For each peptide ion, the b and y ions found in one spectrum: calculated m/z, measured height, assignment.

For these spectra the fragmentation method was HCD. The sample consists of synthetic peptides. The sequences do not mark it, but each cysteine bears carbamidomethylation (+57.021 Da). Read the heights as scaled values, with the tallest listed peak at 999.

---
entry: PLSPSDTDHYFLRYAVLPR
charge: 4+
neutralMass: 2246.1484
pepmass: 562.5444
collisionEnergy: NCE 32
data:
  175.119: 35  # y1
  211.144: 294  # b2
  272.172: 24  # y2
  298.176: 133  # b3
  359.716: 4  # y6++
  385.256: 22  # y3
  437.767: 22  # y7++
  475.714: 21  # b9++
  478.938: 91  # y11+++
  482.261: 6  # b5
  484.324: 28  # y4
  494.309: 43  # y8++
  517.281: 19  # y12+++
  550.963: 89  # y13+++
  555.361: 22  # y5
  567.843: 153  # y9++
  589.306: 49  # y14+++
  597.288: 24  # b6
  618.316: 165  # y15+++
  621.641: 27  # b16+++
  649.374: 272  # y10++
  650.667: 999  # y16+++
  679.678: 706  # y17+++
  717.372: 22  # y18+++
  717.904: 344  # y11++
  775.417: 110  # y12++
  813.362: 27  # b8
  825.941: 161  # y13++
  883.455: 180  # y14++
  926.971: 407  # y15++
  931.957: 36  # b16++
  950.421: 5  # b9
  975.497: 115  # y16++
  1019.013: 15  # y17++

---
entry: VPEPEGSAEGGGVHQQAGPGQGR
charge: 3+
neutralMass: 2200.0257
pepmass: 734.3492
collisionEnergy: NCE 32
data:
  175.119: 25  # y1
  197.128: 251  # b2
  232.140: 48  # y2
  257.640: 8  # y5++
  326.171: 285  # b3
  360.199: 14  # y3
  417.220: 8  # y4
  423.224: 9  # b4
  449.728: 14  # y9++
  514.273: 105  # y5
  518.258: 171  # y10++
  552.266: 22  # b5
  567.792: 8  # y11++
  571.295: 205  # y6
  596.302: 24  # y12++
  609.288: 15  # b6
  624.813: 36  # y13++
  642.332: 194  # y7
  652.299: 58  # b14++
  653.324: 235  # y14++
  696.320: 24  # b7
  716.329: 50  # b15++
  717.845: 144  # y15++
  753.364: 185  # y16++
  770.390: 179  # y8
  780.358: 38  # b16++
  796.880: 111  # y17++
  815.876: 25  # b17++
  825.391: 360  # y18++
  844.387: 16  # b18++
  889.912: 159  # y19++
  896.400: 15  # b9
  898.449: 180  # y9
  921.424: 11  # b20++
  938.438: 999  # y20++
  985.454: 20  # b21++
  1002.960: 127  # y21++
  1010.443: 10  # b11
  1035.508: 84  # y10
  1051.486: 37  # y22++
  1067.464: 26  # b12
  1166.532: 30  # b13
  1191.598: 12  # y12
  1248.619: 13  # y13
  1305.641: 60  # y14
  1434.683: 15  # y15
  1505.720: 7  # y16

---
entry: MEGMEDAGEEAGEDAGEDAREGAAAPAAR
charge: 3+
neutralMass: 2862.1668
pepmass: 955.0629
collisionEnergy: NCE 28
data:
  175.119: 82  # y1
  261.090: 245  # b2
  318.112: 557  # b3
  414.246: 68  # y4
  449.152: 48  # b4
  485.283: 42  # y5
  520.783: 355  # y11++
  556.320: 24  # y6
  578.195: 57  # b5
  578.297: 67  # y12++
  642.818: 16  # y13++
  671.329: 82  # y14++
  684.379: 47  # y8
  693.222: 62  # b6
  706.847: 626  # y15++
  764.361: 144  # y16++
  813.421: 30  # y9
  821.280: 34  # b8
  828.882: 76  # y17++
  857.393: 604  # y18++
  892.912: 586  # y19++
  950.323: 17  # b9
  957.433: 517  # y20++
  1021.954: 240  # y21++
  1040.560: 119  # y11
  1050.465: 999  # y22++
  1079.366: 12  # b10
  1085.983: 608  # y23++
  1143.497: 527  # y24++
  1150.403: 13  # b11
  1208.018: 385  # y25++
  1273.538: 53  # y26++
  1302.049: 220  # y27++
  1366.570: 42  # y28++
  1412.688: 17  # y15